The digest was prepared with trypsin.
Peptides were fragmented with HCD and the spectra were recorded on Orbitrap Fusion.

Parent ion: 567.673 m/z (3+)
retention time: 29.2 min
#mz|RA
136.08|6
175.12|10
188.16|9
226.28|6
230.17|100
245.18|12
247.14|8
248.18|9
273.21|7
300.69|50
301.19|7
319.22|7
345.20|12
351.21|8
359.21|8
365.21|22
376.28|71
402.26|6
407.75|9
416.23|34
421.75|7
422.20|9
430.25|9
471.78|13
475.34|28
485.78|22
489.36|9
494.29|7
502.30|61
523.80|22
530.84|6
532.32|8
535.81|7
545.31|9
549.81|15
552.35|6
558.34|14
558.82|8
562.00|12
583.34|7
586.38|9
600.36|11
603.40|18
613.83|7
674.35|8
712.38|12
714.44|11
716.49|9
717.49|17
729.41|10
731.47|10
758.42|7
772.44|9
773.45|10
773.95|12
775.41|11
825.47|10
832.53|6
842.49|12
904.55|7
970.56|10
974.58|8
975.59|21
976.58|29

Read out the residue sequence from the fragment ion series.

Converting the precursor at m/z 567.673 (3+) to neutral mass gives 1699.997 Da.

y series, read from the C-terminus, starting from water plus a proton (19.018):
y1 376.28: +357.26 = K(+229.16)
y2 475.34: +99.06 = V
y3 603.40: +128.06 = Q
y4 731.47: +128.07 = Q
Last y ion to whole peptide (MH+): 969.53 = a gap, not read here

Stepping through the b ions from the N-terminus, beginning from a proton (1.007):
b? 600.36: +599.35 = a gap, not read here
b? 729.41: +129.05 = E
b? 842.49: +113.08 = L/I
b? 970.56: +128.07 = Q

These singly charged ions give only part of the sequence: [gap 599.35]ELQQQVK[TMT6plex]. L is written for L/I.

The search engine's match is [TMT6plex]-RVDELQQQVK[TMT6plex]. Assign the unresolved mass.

599.35 = [TMT6plex]-RVD (calculated 599.359)
Calculated mass 1699.999 Da; observed 1699.997 Da.

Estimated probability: 0.99
Fragment ions:
  230.17 whole tag
  376.28 y1
  300.69 b3^2+
  475.34 y2
  485.78 b6^2+
  365.21 b4^2+
  603.40 y3
  549.81 b7^2+
  712.38 b4-NH3
  562.00 prec-NH3^3+
  842.49 b5
  600.36 b3
  714.44 y4-NH3
  729.41 b4
  731.47 y4
  970.56 b6
  825.47 b5-NH3
  586.38 y3-NH3
  421.75 b5^2+
  583.34 b3-NH3
  613.83 b8^2+